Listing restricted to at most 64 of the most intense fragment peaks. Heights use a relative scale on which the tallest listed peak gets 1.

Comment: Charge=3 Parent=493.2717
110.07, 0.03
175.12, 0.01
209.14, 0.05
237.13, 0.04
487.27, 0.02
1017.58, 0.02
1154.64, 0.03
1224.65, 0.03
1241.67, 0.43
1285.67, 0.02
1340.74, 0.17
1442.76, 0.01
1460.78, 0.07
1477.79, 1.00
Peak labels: 1477.79 precursor; 1241.67 y11; 1340.74 y12; 209.14 a2; 237.13 b2; 1154.64 y10; 1224.65 y11-NH3; 110.07 immonium H; 1285.67 b12-H2O; 1017.58 y9; 487.27 precursor-H2O+++; 175.12 y1
Top candidate: HVSHGHGRIGKHR - strong
Mods: none
Calculated monoisotopic mass: 1476.7923 Da
Mass error: +0.7 ppm
Matched intensity: 96%
Backbone bonds with an ion: 5 of 12
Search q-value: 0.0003
Neutral mass: 1476.793 Da

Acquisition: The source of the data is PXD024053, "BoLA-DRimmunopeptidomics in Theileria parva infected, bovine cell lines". The analysed material came from Bos taurus. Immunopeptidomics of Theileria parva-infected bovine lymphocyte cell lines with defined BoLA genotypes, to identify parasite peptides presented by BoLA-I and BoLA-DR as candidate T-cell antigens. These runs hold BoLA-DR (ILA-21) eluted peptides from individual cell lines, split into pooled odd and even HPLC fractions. These peptides were analyzed without prior protease digestion.